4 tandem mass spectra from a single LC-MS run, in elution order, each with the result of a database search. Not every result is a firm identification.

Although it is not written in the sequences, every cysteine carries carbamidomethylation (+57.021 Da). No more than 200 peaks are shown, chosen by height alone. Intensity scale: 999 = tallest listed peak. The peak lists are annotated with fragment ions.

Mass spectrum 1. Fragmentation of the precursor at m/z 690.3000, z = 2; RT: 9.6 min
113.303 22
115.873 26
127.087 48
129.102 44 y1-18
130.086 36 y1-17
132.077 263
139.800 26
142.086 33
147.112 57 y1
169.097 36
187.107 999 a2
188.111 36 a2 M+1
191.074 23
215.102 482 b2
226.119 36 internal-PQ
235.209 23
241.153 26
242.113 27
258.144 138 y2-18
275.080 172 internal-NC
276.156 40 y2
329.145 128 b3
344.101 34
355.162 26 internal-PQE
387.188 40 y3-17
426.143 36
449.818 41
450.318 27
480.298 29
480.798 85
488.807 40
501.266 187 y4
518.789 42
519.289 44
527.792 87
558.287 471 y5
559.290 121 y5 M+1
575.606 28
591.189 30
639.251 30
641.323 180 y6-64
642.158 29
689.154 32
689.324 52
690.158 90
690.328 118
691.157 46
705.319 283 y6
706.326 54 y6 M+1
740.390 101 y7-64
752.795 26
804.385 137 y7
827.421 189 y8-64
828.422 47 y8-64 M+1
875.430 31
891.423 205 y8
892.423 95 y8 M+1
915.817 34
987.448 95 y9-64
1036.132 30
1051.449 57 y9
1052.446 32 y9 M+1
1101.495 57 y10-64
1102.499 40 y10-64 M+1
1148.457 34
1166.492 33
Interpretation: DVNCSVM[Oxidation]GPQEK (99%)
Modifications: oxidation on M7
Formula: C54H90N16O22S2
Share of listed intensity explained: 73%

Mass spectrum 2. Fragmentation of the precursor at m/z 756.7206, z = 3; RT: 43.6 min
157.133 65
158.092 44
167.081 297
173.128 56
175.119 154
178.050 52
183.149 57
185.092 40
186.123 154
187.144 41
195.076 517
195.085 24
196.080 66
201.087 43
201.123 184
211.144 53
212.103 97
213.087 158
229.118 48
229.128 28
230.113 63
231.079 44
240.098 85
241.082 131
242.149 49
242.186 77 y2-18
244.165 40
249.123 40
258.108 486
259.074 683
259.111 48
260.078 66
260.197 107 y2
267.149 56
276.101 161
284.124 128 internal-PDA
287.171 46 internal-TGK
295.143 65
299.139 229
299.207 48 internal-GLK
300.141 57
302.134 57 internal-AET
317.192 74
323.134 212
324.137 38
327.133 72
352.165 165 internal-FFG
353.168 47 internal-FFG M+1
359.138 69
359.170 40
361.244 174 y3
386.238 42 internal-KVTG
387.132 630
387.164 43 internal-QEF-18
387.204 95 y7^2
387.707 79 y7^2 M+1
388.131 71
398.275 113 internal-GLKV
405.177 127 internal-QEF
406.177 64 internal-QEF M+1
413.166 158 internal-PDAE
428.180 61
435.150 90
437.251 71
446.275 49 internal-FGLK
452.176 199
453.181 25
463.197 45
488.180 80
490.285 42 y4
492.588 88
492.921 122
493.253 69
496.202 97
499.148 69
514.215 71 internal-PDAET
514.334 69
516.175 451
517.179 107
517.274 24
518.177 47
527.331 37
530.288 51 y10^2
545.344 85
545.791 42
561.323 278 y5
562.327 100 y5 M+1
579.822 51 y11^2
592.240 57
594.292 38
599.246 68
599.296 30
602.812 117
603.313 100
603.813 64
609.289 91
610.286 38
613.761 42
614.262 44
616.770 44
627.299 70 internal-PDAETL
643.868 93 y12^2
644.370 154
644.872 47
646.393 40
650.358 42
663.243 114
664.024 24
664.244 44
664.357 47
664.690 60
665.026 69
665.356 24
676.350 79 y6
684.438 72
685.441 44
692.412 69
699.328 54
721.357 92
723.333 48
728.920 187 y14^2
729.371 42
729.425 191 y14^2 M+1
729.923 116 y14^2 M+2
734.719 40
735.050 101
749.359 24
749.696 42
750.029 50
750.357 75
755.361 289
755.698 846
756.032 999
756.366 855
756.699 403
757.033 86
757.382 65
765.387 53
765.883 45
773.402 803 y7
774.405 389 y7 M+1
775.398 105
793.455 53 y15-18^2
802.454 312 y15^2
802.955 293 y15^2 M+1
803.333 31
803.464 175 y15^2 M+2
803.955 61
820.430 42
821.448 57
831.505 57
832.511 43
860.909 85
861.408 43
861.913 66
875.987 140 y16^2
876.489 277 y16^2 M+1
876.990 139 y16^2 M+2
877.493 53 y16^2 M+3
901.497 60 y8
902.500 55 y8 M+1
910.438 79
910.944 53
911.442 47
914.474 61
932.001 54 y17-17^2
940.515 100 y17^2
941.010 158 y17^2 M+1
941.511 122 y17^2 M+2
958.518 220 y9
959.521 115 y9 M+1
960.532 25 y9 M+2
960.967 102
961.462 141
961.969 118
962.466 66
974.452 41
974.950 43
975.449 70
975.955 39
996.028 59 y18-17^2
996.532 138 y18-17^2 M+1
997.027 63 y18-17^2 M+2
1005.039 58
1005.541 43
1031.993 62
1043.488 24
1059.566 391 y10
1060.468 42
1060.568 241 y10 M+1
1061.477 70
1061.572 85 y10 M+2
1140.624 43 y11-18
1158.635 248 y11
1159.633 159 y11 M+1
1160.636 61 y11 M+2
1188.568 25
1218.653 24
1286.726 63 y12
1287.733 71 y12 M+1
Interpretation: Q[Deamidated]MQEFFGLKVTGKPDAETLK (75%); alternatively QMQ[Deamidated]EFFGLKVTGKPDAETLK (20%)
Localization is not certain.

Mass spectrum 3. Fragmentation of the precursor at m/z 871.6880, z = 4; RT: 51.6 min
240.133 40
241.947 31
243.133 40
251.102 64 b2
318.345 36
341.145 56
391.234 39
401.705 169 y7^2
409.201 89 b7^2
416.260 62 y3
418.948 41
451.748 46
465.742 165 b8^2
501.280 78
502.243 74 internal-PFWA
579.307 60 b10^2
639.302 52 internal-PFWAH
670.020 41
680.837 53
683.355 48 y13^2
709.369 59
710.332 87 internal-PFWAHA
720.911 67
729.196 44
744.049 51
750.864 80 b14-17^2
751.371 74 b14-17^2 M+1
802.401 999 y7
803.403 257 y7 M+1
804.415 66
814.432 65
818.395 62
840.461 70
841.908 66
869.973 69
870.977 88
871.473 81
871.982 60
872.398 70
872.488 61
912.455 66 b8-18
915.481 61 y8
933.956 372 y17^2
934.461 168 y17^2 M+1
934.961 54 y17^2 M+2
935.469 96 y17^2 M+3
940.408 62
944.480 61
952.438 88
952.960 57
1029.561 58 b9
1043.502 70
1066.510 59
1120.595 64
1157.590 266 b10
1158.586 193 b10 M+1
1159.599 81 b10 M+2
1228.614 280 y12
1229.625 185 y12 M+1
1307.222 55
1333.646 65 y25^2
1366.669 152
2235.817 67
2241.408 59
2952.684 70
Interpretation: YSFKGPHLVQSDGTVPFWAHAGNAIPSSDQIR with an M+1 precursor (90%)
Modifications: none
Formula: C158H232N44O46
Share of listed intensity explained: 64%

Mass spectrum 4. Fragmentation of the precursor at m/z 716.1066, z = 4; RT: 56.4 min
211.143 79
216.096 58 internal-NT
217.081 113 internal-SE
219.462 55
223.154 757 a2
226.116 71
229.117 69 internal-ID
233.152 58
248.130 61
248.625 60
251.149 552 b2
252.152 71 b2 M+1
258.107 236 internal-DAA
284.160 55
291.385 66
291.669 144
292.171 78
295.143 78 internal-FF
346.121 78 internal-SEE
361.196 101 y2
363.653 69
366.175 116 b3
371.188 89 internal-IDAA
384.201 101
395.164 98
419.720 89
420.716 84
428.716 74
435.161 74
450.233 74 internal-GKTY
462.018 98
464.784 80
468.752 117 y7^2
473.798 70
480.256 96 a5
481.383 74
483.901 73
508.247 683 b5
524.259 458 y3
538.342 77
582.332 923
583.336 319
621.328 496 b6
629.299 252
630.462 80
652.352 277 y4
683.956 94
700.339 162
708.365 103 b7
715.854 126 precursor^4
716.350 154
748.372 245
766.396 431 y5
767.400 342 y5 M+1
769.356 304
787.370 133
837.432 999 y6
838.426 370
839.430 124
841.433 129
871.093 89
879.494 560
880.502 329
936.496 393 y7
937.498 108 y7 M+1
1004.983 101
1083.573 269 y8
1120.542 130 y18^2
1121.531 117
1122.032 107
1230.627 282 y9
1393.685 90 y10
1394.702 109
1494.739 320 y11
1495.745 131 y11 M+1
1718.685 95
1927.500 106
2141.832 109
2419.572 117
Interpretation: HIDAALSEENTGKTYFFVANKYWR with an M+1 precursor (90%)
Modifications: none
Formula: C132H190N34O38
Share of listed intensity explained: 54%

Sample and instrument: The material is from Homo sapiens. Digestion of the proteins employed trypsin. Fragmentation type: HCD.